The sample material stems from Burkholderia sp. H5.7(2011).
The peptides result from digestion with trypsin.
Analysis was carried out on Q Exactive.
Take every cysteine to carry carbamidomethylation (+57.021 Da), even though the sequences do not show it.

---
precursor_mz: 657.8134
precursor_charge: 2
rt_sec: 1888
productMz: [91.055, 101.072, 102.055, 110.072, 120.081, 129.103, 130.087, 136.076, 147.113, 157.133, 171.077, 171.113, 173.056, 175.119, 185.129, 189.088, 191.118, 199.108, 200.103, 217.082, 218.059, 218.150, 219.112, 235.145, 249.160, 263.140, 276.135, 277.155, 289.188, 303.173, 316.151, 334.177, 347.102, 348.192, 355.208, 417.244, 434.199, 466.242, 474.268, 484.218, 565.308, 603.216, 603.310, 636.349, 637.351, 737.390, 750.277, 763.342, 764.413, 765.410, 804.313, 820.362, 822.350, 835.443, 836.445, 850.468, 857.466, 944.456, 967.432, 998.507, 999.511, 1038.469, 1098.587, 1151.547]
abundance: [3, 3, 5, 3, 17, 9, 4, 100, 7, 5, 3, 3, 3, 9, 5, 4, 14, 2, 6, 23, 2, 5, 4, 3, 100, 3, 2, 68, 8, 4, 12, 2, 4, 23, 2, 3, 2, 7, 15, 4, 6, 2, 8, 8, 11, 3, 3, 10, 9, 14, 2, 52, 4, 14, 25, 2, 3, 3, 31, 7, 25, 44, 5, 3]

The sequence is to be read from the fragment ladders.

With a charge of 2+, the precursor at m/z 657.8134 amounts to 1313.612 Da as a neutral molecule.

Stepping through the y ions from the C-terminus, beginning from water plus a proton (19.018):
y1 147.113: +128.095 = K
y2 218.150: +71.037 = A
y3 289.188: +71.038 = A
y4 417.244: +128.056 = Q
y5 474.268: +57.024 = G
y6 603.310: +129.042 = E
y7 763.342: +160.032 = C(+57.02)
y8 820.362: +57.020 = G
y9 967.432: +147.070 = F
y10 1038.469: +71.037 = A
y11 1151.547: +113.078 = L/I
Spacing between the final y ion and MH+: 163.07 = Y

In the b series, reading runs from the N-terminus and begins at a proton (1.007):
b2 277.155: +276.148 = possibly L/I + Y (order not shown)
b3 348.192: +71.037 = A

YLAFGCEGQAAK is the matched peptide, and its calculated mass is 1313.607 Da. These steps cannot tell L from I.

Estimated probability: 0.99
Peak annotations: y1 (147.11), y2 (218.15), y3 (289.19), y4 (417.24), y5 (474.27), y6 (603.31), y7 (763.34), y8 (820.36), y9 (967.43), y9 2+ (484.22), y10 (1038.47), y11 (1151.55), b2 (277.16), b3 (348.19), y1-H2O (129.10), y1-NH3 (130.09), a2 (249.16), internal-LA-CO (157.13), internal-LA (185.13), internal-AF-CO (191.12), internal-QA (200.10), internal-GC (218.06), internal-AF (219.11), internal-AFG (276.14), internal-GCE (347.10), imm Q (101.07), imm E (102.06), imm F (120.08), imm Y (136.08)
Further peaks fit a co-eluting peptide: TDVYAQAVYQR (2+, m/z 657.33): y1 (175.12), b2 (217.08), b3 (316.15), y3 (466.24), y4 (565.31), y5 (636.35), y7 (835.44), y8 (998.51)